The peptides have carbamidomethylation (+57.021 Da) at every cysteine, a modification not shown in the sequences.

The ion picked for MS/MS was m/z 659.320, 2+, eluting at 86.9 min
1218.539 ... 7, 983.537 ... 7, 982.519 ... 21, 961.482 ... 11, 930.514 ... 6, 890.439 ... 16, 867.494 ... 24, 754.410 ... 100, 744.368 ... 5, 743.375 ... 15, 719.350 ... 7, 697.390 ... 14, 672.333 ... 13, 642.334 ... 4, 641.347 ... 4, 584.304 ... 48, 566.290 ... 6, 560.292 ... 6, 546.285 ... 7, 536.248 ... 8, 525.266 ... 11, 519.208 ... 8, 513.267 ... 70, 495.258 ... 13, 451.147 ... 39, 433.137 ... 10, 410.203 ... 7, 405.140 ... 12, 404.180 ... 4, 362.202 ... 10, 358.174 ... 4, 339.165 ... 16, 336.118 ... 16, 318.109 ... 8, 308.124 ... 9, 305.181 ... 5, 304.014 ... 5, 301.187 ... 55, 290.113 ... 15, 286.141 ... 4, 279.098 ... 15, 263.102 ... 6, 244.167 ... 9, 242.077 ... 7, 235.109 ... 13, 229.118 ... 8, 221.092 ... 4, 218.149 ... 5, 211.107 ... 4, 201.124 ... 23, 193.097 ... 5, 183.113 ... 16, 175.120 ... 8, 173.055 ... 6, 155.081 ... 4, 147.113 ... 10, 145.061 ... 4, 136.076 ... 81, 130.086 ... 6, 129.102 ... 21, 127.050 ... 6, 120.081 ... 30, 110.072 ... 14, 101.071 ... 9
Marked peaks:
147.113  y1
244.167  y2
301.187  y3
513.267  y5
584.304  y6
697.390  y7
754.410  y8
867.494  y9
982.519  y10
173.055  b2
336.118  b3
451.147  b4
129.102  y1-H2O
130.086  y1-NH3
495.258  y5-H2O
566.290  y6-H2O
318.109  b3-H2O
433.137  b4-H2O
145.061  a2
308.124  a3
155.081  int(GP)
193.097  int(GY-CO)
201.124  int(DI-CO)
221.092  int(GY)
229.118  int(DI)
279.098  int(YD)
286.141  int(DIG)
136.076  imm(Y)
Candidates:
1) N(deam)GYDIGIAPDGPK: 0.98
Mods: deamidation on N1
Matched intensity: 66%
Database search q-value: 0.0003
Observed mass: 1316.625 Da
Residues the ladder does not order: N1-G2, P9-D10

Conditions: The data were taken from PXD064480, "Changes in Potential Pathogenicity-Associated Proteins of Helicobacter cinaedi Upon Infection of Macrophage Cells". The analysed material came from Helicobacter cinaedi CCUG 18818 = ATCC BAA-847. The sample: strain: ATCC BAA-847. Protein digestion was performed with trypsin. Instrument: Q Exactive HF.